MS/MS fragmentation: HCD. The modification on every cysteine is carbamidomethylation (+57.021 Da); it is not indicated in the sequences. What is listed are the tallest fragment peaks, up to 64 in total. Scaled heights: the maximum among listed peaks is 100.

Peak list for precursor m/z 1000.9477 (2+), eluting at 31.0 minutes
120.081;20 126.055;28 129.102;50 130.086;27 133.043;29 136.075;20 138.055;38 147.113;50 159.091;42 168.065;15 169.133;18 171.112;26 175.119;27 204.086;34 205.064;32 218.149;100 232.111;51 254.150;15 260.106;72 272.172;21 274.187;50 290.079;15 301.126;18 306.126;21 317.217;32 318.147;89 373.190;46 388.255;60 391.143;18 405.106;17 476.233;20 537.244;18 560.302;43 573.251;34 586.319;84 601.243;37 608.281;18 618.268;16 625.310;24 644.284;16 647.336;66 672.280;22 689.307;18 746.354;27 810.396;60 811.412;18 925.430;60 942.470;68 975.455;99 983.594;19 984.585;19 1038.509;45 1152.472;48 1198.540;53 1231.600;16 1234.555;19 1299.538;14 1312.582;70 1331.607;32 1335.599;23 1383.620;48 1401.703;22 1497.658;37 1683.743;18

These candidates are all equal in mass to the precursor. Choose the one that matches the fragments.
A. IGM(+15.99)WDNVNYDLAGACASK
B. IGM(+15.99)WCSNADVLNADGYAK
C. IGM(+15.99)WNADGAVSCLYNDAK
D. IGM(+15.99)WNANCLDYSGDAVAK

D, that is, IGM(+15.99)WNANCLDYSGDAVAK. The matched b and y ions number 5 for A, 6 for B, 10 for C and 18 for D.

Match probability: 0.99
Ion assignments:
- y1-H2O, 129.102
- y1-NH3, 130.086
- imm. C(cam), 133.043
- imm. Y, 136.075
- y1, 147.113
- imm. W, 159.091
- b2, 171.112
- int. GM(+15.99), 205.064
- y2, 218.149
- b3-CH4SO, 254.150
- int. WN, 301.126
- y3, 317.217
- b3, 318.147
- y4, 388.255
- int. GM(+15.99)W, 391.143
- y6, 560.302
- b5-NH3, 601.243
- b5, 618.268
- b6-CH4SO, 625.310
- y7, 647.336
- b6-NH3, 672.280
- b6, 689.307
- y8, 810.396
- y9, 925.430
- y10, 1038.509
- y11, 1198.540
- y12, 1312.582
- y13, 1383.620
- y14, 1497.658
- y15, 1683.743